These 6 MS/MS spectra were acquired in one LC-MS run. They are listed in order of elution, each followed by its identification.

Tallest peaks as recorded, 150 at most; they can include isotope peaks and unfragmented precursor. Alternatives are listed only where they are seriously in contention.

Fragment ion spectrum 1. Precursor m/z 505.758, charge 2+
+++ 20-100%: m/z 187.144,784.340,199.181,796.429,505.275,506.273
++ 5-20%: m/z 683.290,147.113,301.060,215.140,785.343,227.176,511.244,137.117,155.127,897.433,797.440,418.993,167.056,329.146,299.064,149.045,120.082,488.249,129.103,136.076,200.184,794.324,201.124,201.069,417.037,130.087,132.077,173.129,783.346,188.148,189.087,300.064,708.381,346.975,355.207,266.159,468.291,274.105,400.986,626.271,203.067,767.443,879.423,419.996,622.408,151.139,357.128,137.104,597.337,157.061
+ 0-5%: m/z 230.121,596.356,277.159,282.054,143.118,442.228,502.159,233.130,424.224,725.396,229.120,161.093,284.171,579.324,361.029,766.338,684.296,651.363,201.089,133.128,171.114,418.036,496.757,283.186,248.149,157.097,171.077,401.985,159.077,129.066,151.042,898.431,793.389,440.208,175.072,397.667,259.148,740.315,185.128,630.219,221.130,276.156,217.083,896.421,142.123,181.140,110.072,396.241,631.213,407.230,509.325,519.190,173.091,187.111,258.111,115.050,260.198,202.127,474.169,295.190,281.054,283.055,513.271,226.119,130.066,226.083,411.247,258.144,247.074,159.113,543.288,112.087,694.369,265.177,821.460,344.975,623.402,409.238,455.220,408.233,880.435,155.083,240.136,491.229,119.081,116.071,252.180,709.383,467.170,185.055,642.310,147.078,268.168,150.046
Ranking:
  LLTGDC[+125.0477]QK[+8.0142], good
Peak identities:
137.117  y1-H2O
155.127  y1
199.181  a2
200.184  a2 isotope
227.176  b2
265.177  y2-H2O
266.159  y2-NH3
274.105  internal-TGD
283.186  y2
440.208  y7-H2O++
496.757  precursor-H2O++
502.159  internal-TGDC[+125.0477]
511.244  y3
626.271  y4
683.290  y5
684.296  y5 isotope
766.338  y6-H2O
784.340  y6
785.343  y6 isotope
879.423  y7-H2O
897.433  y7
898.431  y7 isotope

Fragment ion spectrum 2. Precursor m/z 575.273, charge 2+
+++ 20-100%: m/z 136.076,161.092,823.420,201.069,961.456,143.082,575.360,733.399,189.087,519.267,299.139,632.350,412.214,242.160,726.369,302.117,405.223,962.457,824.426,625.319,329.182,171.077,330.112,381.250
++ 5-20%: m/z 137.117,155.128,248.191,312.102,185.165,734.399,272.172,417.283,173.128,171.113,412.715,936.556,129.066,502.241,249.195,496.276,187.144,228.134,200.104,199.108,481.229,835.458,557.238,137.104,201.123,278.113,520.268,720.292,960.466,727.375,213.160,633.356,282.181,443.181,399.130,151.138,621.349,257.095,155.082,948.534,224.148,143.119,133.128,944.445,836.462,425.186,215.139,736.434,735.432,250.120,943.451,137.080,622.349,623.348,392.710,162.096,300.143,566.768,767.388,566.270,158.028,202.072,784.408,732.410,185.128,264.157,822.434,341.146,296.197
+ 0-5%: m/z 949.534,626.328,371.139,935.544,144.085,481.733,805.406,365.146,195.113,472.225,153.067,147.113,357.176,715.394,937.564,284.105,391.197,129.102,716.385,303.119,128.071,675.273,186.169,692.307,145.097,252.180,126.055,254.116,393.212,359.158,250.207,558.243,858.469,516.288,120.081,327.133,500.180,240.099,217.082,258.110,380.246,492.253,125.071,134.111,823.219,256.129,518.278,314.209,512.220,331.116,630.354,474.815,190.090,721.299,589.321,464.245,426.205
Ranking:
  STC[+125.0477]TINYSK[+8.0142], good
Peak identities:
136.076  imm(Y)
137.080  imm(Y) isotope
137.117  y1-H2O
155.128  y1
161.092  a2
162.096  a2 isotope
171.077  b2-H2O
189.087  b2
190.090  b2 isotope
224.148  y2-H2O
242.160  y2
329.182  internal-TIN
365.146  internal-NYS
391.197  internal-INY
399.130  b3-H2O
405.223  y3
472.225  y7-H2O++
481.229  y7++
481.733  y7++ isotope
500.180  b4-H2O
502.241  y4-NH3
519.267  y4
520.268  y4 isotope
557.238  internal-C[+125.0477]TIN
558.243  internal-C[+125.0477]TIN isotope
566.270  precursor-H2O++
566.768  precursor-H2O++ isotope
632.350  y5
633.356  y5 isotope
715.394  y6-H2O
733.399  y6
734.399  y6 isotope
943.451  y7-H2O
961.456  y7
962.457  y7 isotope

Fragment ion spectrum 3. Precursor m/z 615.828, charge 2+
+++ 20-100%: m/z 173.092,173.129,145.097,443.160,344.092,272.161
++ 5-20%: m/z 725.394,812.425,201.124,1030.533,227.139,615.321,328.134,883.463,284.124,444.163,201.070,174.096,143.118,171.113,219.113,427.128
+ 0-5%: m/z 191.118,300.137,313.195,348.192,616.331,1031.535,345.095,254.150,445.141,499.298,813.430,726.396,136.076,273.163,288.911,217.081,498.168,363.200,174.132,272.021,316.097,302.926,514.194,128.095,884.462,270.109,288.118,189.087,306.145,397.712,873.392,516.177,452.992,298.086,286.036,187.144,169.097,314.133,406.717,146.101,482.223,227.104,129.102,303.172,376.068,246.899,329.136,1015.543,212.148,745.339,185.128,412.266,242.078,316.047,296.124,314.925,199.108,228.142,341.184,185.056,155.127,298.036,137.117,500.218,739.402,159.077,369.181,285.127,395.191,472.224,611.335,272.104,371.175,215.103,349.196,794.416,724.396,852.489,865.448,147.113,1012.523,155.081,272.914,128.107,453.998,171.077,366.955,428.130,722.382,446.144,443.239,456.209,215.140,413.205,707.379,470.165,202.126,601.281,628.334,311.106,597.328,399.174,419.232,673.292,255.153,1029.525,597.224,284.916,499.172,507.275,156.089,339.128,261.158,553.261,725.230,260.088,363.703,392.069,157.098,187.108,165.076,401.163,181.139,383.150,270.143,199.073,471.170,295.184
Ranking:
  SIFASPESVTGK(+8), firm
Peak identities:
137.117  y1-H2O
155.127  y1
173.129  a2
174.132  a2 isotope
201.124  b2
202.126  b2 isotope
212.148  y2
295.184  y3-H2O
296.124  internal-SPE-H2O
306.145  internal-FAS
313.195  y3
314.133  internal-SPE
348.192  b3
349.196  b3 isotope
363.200  y7++
363.703  y7++ isotope
397.712  y8-H2O++
406.717  y8++
412.266  y4
413.205  internal-PESV
419.232  b4
499.298  y5
628.334  y6
707.379  y7-H2O
725.394  y7
726.396  y7 isotope
794.416  y8-H2O
812.425  y8
813.430  y8 isotope
865.448  y9-H2O
883.463  y9
884.462  y9 isotope
1012.523  y10-H2O
1030.533  y10
1031.535  y10 isotope

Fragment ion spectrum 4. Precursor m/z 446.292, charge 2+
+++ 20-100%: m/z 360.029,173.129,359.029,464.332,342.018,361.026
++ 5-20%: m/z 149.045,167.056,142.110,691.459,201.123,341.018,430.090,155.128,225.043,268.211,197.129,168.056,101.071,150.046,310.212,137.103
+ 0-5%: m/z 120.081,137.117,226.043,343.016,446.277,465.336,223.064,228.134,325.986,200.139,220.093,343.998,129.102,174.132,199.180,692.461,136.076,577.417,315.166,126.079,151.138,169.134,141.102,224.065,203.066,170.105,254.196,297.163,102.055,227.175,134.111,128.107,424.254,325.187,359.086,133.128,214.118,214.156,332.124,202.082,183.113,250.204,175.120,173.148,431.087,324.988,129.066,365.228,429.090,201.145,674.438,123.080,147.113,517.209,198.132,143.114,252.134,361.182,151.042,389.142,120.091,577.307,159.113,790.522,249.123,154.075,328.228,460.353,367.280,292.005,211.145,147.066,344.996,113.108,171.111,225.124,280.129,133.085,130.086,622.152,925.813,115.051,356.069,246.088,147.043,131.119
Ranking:
  TVNIPVLK(+8), firm
Peak identities:
137.117  y1-H2O
155.128  y1
173.129  a2
174.132  a2 isotope
183.113  b2-H2O
201.123  b2
268.211  y2
310.212  internal-IPV
315.166  b3
325.187  internal-NIP
367.280  y3
424.254  internal-VNIP
464.332  y4
465.336  y4 isotope
577.417  y5
674.438  y6-NH3
691.459  y6
692.461  y6 isotope
790.522  y7

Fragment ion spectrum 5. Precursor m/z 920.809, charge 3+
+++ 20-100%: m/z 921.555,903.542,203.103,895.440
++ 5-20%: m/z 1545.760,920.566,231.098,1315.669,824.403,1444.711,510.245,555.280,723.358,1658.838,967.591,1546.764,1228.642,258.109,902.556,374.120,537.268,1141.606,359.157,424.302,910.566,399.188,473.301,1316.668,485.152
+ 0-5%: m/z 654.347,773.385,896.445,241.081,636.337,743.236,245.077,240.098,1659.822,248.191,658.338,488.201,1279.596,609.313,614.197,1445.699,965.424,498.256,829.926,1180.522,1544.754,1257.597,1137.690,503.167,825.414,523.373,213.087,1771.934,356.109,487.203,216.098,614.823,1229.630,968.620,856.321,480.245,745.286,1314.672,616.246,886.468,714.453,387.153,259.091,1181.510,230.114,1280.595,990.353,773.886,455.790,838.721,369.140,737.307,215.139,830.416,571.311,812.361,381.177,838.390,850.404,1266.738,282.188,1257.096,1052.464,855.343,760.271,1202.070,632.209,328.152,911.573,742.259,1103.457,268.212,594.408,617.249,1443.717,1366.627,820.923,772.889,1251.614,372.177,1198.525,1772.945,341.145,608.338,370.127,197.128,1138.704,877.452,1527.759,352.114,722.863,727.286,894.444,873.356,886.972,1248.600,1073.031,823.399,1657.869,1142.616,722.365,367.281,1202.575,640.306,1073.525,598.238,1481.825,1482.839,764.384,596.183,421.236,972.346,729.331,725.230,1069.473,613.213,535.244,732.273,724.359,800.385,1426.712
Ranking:
  TR(+6)EDNDLDSQVSQEGLGPVLQPQPK(+4), good
Peak identities:
248.191  y2
455.790  y8++
473.301  y4
640.306  b11++
714.453  y6
737.307  b6
812.361  b14++
850.404  b7
910.566  y8
911.573  y8 isotope
965.424  b8
967.591  y9
1052.464  b9
1137.690  y11
1180.522  b10
1248.600  b23-NH3++
1257.096  b23++
1257.597  b23++ isotope
1266.738  y12
1279.596  b11
1280.595  b11 isotope
1366.627  b12
1481.825  y14
1482.839  y14 isotope

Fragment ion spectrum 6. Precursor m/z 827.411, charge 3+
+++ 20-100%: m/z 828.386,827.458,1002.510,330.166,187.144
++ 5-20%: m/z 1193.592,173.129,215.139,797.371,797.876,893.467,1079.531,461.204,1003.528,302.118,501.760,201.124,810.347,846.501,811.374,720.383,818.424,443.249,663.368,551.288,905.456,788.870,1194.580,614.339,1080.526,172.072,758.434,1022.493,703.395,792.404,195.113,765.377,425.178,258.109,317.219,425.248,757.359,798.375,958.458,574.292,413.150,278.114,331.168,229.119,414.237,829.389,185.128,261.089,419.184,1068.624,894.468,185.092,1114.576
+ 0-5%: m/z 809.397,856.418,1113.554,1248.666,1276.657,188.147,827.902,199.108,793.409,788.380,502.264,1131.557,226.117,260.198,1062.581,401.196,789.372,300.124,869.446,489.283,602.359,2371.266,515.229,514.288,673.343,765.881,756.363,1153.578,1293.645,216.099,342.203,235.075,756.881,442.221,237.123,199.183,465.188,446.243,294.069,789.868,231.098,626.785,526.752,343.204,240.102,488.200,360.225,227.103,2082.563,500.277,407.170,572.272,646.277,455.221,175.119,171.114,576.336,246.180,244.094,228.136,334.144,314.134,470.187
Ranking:
  TLDLLAMEPGM(ox)VNGETESSTAGLK, good
Peak identities:
187.144  a2
188.147  a2 isotope
215.139  b2
260.198  y2
302.118  internal-PGM(ox)
317.219  y3
330.166  b3
331.168  b3 isotope
342.203  internal-LDL
425.248  b4-H2O
443.249  b4
515.229  internal-PGM(ox)VN
576.336  y6
663.368  y7
765.377  y16-CH4SO++
765.881  y16-CH4SO++ isotope
788.380  y16-H2O++
788.870  y16-NH3++
789.372  y16-NH3++ isotope
789.868  y16-NH3++ 2nd isotope
792.404  y8
793.409  y8 isotope
797.371  y16++
797.876  y16++ isotope
798.375  y16++ 2nd isotope
869.446  b8-H2O
893.467  y9
894.468  y9 isotope
1022.493  y10
1079.531  y11
1080.526  y11 isotope

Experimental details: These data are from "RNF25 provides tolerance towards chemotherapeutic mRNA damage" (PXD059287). Material from Homo sapiens was analysed. Recorded for this sample: strain: HAP1; material: cells; dose: 5 µM; time: 4 hours; extract: diGly (ubiquitin remnant) peptide enrichment. Proteolysis was carried out with trypsin. Instrument and fragmentation method: Q Exactive Plus, HCD.